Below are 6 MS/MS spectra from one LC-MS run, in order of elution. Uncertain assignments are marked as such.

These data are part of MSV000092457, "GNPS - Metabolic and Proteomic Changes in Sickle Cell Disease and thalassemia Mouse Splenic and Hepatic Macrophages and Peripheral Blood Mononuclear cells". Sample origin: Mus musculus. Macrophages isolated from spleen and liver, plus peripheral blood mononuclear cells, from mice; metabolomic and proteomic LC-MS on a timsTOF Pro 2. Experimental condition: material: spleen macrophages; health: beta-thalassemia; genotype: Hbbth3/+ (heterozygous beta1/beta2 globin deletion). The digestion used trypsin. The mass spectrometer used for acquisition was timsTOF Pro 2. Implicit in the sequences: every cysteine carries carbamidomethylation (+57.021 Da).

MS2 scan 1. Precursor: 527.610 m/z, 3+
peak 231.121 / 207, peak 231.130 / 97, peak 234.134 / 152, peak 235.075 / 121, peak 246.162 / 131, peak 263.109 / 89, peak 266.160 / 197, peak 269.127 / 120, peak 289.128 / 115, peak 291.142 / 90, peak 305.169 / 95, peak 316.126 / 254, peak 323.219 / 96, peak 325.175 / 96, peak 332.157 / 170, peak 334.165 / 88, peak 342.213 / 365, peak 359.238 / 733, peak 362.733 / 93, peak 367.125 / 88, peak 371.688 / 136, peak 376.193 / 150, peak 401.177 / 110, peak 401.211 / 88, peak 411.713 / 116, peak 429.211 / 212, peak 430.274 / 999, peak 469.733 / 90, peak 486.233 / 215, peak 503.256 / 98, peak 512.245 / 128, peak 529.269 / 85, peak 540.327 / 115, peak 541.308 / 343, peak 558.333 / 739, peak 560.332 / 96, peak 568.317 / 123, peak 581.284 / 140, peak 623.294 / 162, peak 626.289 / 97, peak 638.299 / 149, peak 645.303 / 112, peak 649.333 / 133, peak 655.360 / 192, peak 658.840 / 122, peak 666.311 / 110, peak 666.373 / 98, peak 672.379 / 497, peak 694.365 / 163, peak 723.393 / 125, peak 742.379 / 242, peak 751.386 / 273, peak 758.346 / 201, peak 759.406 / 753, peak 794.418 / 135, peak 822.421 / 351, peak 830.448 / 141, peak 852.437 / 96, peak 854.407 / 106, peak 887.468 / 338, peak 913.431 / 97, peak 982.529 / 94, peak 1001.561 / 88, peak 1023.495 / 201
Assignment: KHPW[Dioxidation]LGASNQALAR (65%); alternatively another sequence or form (35%)
Fragment annotation: 359.238 y3, 430.274 y4, 558.333 y5, 672.379 y6, 759.406 y7, 830.448 y8, 887.468 y9, 266.160 b2, 581.284 b4, 291.142 b4++, 694.365 b5, 751.386 b6, 376.193 b6++, 822.421 b7, 411.713 b7++, 1023.495 b9, 512.245 b9++, 342.213 y3-NH3, 541.308 y5-NH3, 655.360 y6-NH3, 742.379 y7-NH3, 371.688 y7-NH3++, 982.529 y10-H2O, 649.333 y12-H2O++, 503.256 b9-H2O++, 723.393 a6, 316.126 int PW[Dioxidation], 332.157 int W[Dioxidation]L, 401.177 int ASNQ, 429.211 int PW[Dioxidation]L, 486.233 int PW[Dioxidation]LG

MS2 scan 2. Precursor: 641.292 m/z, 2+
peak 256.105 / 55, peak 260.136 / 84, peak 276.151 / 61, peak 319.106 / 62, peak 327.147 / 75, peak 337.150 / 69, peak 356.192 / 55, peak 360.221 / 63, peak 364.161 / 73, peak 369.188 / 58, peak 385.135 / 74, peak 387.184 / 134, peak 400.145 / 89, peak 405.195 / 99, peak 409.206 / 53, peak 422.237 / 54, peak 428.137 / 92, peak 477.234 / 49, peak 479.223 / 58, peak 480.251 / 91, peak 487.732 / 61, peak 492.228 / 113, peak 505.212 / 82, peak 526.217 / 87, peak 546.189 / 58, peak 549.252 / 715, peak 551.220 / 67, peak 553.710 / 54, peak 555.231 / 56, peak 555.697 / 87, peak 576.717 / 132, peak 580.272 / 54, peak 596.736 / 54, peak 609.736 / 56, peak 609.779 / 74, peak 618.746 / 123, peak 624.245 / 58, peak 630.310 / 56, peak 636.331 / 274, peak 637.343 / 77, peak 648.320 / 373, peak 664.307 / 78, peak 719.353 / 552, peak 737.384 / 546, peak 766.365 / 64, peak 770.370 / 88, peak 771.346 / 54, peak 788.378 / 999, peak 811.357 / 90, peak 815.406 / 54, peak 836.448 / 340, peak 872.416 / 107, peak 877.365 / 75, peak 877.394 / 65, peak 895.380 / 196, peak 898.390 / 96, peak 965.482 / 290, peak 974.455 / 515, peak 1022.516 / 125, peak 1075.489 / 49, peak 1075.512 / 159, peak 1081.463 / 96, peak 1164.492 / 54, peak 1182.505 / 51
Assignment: VTW[Oxidation]CAVGSEEK (55%); alternatively another sequence or form (45%)
Fragment annotation: 276.151 y2, 405.195 y3, 492.228 y4, 549.252 y5, 648.320 y6, 719.353 y7, 1081.463 y9, 1182.505 y10, 877.394 b8, 387.184 y3-H2O, 630.310 y6-H2O, 1164.492 y10-H2O

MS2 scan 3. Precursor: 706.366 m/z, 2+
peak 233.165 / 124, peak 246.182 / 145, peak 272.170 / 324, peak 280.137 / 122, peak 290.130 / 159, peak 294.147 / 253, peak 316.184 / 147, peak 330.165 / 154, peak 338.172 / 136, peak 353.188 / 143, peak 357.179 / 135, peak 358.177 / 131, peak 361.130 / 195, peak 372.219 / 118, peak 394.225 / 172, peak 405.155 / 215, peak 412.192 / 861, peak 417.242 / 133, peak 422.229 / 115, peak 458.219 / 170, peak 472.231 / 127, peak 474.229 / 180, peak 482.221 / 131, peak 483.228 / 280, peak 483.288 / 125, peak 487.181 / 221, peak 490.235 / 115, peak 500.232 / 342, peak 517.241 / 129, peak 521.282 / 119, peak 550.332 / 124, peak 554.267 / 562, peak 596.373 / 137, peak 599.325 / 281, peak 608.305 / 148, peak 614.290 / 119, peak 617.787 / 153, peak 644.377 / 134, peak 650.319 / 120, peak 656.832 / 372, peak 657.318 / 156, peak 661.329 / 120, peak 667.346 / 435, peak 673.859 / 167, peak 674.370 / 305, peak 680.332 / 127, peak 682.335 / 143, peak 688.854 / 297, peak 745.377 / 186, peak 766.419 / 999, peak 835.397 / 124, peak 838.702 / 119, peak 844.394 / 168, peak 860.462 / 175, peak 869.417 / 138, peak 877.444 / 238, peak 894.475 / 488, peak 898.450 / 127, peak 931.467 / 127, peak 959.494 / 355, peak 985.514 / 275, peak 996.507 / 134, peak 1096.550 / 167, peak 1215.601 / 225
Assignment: TSTDLQVLAAHGAQ (99%)
Modified residues: none
Chemical formula: C59H98N18O22
Bond coverage: 8 of 13
Protein match: 5'-3' exonuclease PLD4 (Pld4, Q8BG07)
Residues the ladder does not order: T1-T3, H11-Q14
Fragment annotation: 412.192 y4, 483.228 y5, 554.267 y6, 667.346 y7, 766.419 y8, 894.475 y9, 290.130 b3, 405.155 b4, 745.377 b7, 650.319 y7-NH3, 877.444 y9-NH3, 500.232 b5-H2O, 280.137 int AAH, 330.165 int TDL, 458.219 int TDLQ

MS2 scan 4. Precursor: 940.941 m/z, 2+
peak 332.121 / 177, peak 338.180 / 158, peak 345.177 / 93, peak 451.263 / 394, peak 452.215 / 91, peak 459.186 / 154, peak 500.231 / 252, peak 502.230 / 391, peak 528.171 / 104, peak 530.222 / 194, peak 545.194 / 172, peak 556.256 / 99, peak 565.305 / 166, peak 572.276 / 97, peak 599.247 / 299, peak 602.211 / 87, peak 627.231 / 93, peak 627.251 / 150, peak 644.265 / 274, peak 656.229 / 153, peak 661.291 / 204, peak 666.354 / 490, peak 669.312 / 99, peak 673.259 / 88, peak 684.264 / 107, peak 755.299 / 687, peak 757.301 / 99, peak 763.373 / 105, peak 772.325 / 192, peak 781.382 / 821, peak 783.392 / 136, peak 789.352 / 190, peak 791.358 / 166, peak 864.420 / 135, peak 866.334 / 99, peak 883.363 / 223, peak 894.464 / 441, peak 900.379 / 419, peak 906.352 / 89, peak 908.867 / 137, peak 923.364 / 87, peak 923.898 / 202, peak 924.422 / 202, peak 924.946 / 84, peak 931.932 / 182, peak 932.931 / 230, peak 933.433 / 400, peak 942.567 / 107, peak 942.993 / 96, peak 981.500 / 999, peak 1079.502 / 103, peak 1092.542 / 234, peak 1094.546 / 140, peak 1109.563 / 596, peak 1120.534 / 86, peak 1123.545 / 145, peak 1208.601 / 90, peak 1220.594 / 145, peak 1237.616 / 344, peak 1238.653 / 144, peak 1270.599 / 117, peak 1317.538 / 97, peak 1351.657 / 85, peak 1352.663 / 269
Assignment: AVD[Dehydrated]DFNQQSLDTNLYR (45%); alternatively AVDD[Dehydrated]FNQQSLDTNLYR (45%); alternatively another sequence or form (10%)
Localization is not certain.
Fragment annotation (top candidate): 338.180 y2, 451.263 y3, 565.305 y4, 666.354 y5, 781.382 y6, 894.464 y7, 981.500 y8, 1109.563 y9, 1237.616 y10, 1351.657 y11, 530.222 b5, 644.265 b6, 772.325 b7, 900.379 b8, 763.373 y6-H2O, 1092.542 y9-NH3, 1220.594 y10-NH3, 755.299 b7-NH3, 883.363 b8-NH3, 502.230 a5, 931.932 precursor-H2O++, 459.186 int VD[Dehydrated]DF

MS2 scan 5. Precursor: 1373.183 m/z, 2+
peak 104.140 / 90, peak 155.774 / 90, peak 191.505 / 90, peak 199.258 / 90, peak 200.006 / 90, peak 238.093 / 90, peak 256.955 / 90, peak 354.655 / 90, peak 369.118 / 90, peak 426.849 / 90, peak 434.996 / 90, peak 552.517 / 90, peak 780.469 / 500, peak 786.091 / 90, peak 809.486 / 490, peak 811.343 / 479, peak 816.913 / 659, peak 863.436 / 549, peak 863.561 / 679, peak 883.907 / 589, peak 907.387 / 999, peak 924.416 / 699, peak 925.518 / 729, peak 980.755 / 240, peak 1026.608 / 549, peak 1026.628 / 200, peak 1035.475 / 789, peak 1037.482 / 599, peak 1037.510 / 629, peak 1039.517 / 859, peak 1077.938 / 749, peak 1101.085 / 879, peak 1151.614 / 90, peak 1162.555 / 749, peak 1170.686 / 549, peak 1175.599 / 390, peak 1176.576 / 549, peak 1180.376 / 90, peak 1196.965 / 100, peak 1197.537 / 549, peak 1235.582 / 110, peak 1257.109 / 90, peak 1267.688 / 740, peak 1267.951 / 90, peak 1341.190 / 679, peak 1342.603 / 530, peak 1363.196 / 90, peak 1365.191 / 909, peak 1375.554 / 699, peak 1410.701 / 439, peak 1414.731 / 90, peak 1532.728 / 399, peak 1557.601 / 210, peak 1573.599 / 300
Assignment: TEFTQGM[Oxidation]ILPTVNGESVDPVGQPALK selected as M+1 (45%); alternatively TEFTQGM[Oxidation]ILPTVN[Deamidated]GESVDPVGQPALK (15%); alternatively another sequence or form (40%)
A deamidated peptide is hard to tell from a heavier isotope of the unmodified one.
Fragment annotation (top candidate): 809.486 y8, 1410.701 y14, 811.343 b7, 924.416 b8, 1037.510 b9, 1235.582 b11, 1175.599 y23-NH3++, 907.387 b8-NH3

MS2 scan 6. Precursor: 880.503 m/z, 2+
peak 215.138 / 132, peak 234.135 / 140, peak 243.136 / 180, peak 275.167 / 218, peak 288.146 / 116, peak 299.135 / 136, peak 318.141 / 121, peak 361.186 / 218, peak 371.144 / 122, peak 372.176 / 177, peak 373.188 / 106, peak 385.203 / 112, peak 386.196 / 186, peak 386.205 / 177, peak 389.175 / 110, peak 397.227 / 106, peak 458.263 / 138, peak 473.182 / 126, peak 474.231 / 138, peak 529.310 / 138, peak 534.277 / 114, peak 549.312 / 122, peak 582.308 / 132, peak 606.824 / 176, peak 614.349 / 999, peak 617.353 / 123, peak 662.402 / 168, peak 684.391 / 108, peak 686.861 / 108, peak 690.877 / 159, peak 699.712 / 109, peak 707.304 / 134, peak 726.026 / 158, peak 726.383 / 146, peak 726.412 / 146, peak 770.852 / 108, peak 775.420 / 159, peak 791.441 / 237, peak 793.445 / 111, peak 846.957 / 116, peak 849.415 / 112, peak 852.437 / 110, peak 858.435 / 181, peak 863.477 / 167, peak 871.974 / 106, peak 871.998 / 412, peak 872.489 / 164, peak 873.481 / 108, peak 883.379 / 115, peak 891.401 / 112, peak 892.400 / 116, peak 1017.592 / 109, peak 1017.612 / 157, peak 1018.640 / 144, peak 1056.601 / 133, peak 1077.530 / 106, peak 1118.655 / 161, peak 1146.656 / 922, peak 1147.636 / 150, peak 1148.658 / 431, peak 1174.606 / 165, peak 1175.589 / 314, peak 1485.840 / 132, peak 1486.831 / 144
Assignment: unassigned